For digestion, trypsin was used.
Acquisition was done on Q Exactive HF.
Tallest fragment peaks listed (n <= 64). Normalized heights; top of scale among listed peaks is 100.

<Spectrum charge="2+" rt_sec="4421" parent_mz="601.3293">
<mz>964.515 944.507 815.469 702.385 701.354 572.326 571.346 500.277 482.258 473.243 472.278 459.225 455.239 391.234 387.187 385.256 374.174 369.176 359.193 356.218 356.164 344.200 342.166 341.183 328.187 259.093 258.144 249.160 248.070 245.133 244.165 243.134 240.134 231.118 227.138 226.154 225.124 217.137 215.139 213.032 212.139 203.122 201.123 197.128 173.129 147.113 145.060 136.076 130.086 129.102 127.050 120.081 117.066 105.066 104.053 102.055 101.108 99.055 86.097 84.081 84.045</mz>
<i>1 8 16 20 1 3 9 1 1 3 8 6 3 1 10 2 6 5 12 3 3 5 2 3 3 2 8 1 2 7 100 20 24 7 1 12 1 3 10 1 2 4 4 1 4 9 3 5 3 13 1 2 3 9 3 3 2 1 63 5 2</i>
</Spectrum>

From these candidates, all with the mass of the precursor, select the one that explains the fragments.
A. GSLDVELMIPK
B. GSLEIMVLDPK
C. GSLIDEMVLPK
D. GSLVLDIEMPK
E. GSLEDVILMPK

It is B, GSLEIMVLDPK. Matched b and y fragment ions: 5 for A, 12 for B, 5 for C, 5 for D and 7 for E.

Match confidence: very high, 99%
Peak annotations:
147.11: y1+
244.17: y2+
359.19: y3+
472.28: y4+
571.35: y5+
702.39: y6+
815.47: y7+
944.51: y8+
145.06: b2+
258.14: b3+
387.19: b4+
500.28: b5+
129.10: y1-H2O+
130.09: y1-NH3+
226.15: y2-H2O+
227.14: y2-NH3+
341.18: y3-H2O+
342.17: y3-NH3+
127.05: b2-H2O+
240.13: b3-H2O+
369.18: b4-H2O+
482.26: b5-H2O+
117.07: a2+
173.13: int(SL-CO)
201.12: int(SL)
203.12: int(MV-CO)
215.14: int(LE-CO)
217.14: int(IM-CO)
225.12: int(LE-H2O)
231.12: int(MV)
243.13: int(LE)
245.13: int(IM)
328.19: int(VLD)
344.20: int(IMV)
356.16: int(EIM-H2O)
356.22: int(LEI)
374.17: int(EIM)
459.23: int(MVLD)
473.24: int(EIMV)
84.05: Imm-E-H2O
84.08: Imm-K-NH3
86.10: Imm-L/I
101.11: Imm-K
102.06: Imm-E
104.05: Imm-M